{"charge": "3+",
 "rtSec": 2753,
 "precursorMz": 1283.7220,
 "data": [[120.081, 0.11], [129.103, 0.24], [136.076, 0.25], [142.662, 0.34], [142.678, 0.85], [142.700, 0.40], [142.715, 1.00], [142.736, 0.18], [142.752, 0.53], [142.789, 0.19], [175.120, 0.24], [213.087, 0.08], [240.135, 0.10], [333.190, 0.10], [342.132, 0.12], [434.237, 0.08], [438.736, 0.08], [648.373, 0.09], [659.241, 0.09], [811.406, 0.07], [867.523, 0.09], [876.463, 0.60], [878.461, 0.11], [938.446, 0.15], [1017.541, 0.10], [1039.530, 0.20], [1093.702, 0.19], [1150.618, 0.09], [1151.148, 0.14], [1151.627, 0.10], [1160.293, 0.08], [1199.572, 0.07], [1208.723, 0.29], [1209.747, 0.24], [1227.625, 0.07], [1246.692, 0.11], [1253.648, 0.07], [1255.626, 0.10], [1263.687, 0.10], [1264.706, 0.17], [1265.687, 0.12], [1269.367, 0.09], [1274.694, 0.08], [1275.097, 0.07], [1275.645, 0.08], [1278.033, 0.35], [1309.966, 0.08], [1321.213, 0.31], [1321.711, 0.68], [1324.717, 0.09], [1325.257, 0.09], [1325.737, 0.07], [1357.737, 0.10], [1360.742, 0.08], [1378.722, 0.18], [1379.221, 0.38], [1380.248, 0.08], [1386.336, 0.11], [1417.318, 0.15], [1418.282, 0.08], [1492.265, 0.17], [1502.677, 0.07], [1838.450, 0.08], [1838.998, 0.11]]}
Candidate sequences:
#1 ALAAIYREELAGVPGVTLFATRPEDDIIPHIFVVR (prob. 0.60)
#2 none of these (prob. 0.40)
Measured neutral mass: 3848.144 Da
Interpreted peaks:
  120.081 imm(F)
  136.076 imm(Y)
  175.120 y1
  342.132 int. PED
  867.523 y7
  1017.541 b9
  1093.702 y9
  1208.723 y10
  1246.692 y22(2+)
  1263.687 b24(2+)
  1278.033 precursor-NH3(3+)
  1321.213 b25(2+)
  1321.711 b25(2+) 13C
  1357.737 b13
  1378.722 b26(2+)
  1379.221 b26(2+) 13C

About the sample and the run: Species in the dataset: Nitratidesulfovibrio vulgaris str. Hildenborough and Methanococcus maripaludis S2. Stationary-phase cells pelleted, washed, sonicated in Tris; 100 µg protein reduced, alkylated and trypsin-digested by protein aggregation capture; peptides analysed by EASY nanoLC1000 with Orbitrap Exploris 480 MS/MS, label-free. The sample was digested using trypsin. Mass spectrometer Orbitrap Exploris 480, fragmentation HCD.